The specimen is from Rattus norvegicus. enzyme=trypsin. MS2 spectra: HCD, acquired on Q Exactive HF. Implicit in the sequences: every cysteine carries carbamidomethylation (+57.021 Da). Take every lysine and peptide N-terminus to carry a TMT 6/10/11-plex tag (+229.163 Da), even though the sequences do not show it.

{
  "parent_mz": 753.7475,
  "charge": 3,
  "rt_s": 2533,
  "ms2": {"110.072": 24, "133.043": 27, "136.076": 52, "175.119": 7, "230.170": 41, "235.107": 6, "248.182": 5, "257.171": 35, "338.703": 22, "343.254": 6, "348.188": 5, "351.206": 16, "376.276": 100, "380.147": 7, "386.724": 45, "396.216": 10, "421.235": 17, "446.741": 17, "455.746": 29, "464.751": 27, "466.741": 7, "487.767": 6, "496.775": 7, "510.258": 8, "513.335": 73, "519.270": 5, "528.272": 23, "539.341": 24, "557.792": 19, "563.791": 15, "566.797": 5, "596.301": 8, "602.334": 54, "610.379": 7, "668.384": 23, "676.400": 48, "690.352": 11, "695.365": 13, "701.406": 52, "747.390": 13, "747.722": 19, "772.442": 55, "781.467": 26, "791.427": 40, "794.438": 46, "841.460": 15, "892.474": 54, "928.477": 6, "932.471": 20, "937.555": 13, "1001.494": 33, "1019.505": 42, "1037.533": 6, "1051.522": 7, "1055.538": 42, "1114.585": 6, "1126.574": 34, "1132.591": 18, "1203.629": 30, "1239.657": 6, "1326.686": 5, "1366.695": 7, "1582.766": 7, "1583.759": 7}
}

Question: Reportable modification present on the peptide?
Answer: No, there is none to report.

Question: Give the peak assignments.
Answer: immonium H (110.072); immonium Y (136.076); whole tag (230.170); b4^2+ (348.188); y1 (376.276); b7-H2O^2+ (487.767); b7^2+ (496.775); y2 (539.341); b3 (596.301); y3 (668.384); b11^2+ (690.352); b4 (695.365); y4 (781.467); b5 (794.438); y6 (937.555)

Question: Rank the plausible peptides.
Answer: HNDVVPTMAQGVIEYK [highly likely, 90%]; else HNDVVPTMAQGVLEYK [less likely, 10%]
Another precursor seems to contribute: LGSDVACSLAYTDYHK [z=3] - y2 (513.335); b4 (602.334); y3 (676.400); b5 (701.406); b6 (772.442); y4 (791.427); y5 (892.474); b7 (932.471); b8 (1019.505); y6 (1055.538); y7 (1126.574); b9 (1132.591); b10 (1203.629); y8 (1239.657); y9 (1326.686); b11 (1366.695); b13 (1582.766)